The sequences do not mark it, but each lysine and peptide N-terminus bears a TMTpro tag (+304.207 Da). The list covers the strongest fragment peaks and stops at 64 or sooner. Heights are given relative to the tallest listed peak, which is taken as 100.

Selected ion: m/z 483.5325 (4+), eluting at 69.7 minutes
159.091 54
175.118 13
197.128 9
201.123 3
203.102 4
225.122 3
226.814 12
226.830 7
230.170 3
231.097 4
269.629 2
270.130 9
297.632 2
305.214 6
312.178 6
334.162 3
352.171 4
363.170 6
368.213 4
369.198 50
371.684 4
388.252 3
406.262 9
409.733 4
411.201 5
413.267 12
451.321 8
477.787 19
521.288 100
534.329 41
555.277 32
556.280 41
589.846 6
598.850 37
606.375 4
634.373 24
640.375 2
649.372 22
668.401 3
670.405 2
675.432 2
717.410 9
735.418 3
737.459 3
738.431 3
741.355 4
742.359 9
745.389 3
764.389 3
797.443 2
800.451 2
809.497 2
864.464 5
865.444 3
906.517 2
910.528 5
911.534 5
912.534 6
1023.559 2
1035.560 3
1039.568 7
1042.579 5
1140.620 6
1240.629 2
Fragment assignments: 451.321 -> y1, 413.267 -> y4++, 477.787 -> y5++, 534.329 -> y6++, 598.850 -> y7++, 649.372 -> y8++, 406.262 -> b1, 521.288 -> b2, 634.373 -> b3, 735.418 -> b4, 864.464 -> b5, 737.459 -> y3-NH3, 589.846 -> y7-H2O++, 640.375 -> y8-H2O++, 717.410 -> b4-H2O, 606.375 -> a3, 203.102 -> internal TE-CO, 231.097 -> internal TE, 305.214 -> whole tag
Putative peptide: TDITELEAFRK 99%
Mods: only the fixed ones
Elemental formula: C74[13C]14H145N17[15N]4O26
Precursor error: -0.6 ppm
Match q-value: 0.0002
Neutral mass: 1930.101 Da
Residues the ladder does not order: A8-R10

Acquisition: Digestion protease: trypsin. Which instrument? Orbitrap Fusion Lumos.